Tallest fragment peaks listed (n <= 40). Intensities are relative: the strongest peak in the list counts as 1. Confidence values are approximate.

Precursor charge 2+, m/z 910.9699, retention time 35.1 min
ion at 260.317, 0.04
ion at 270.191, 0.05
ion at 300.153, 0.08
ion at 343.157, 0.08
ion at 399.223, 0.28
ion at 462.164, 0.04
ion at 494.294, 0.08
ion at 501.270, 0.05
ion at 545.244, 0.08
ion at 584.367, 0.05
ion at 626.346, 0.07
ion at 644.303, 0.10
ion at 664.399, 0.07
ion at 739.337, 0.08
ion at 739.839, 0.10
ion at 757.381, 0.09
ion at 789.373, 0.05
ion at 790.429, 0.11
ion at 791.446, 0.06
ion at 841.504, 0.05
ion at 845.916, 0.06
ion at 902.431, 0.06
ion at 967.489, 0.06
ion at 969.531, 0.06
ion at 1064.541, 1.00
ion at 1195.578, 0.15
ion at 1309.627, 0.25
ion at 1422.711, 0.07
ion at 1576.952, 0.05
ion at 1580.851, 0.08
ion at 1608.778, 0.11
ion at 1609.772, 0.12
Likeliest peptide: VIADINMPGMDGITFVK
Confidence: 99%
Elemental formula: C81H133N19O24S2; Mass error: +2.2 ppm; Order not shown by the fragments: V1-I2, A3-D4, G9-D11, G12-I13, T14-K17
Fragment annotation:
| m/z | ion |
|---|---|
| 494.29 | y4 |
| 664.40 | y6 |
| 967.49 | y9 |
| 1064.54 | y10 |
| 1195.58 | y11 |
| 1309.63 | y12 |
| 1422.71 | y13 |
| 1608.78 | y15 |
| 399.22 | b4 |
| 626.35 | b6 |
| 757.38 | b7 |
| 300.15 | IAD internal |
| 343.16 | DIN internal |
| 1609.77 | y15 iso1 |

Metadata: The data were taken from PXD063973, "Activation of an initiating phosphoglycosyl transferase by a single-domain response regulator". The sample is from Myxococcus xanthus DK 1622. Sample conditions: strain: DK1622 background; material: cells. The proteins underwent trypsin digestion. Which instrument and fragmentation? Orbitrap Exploris 480 and HCD.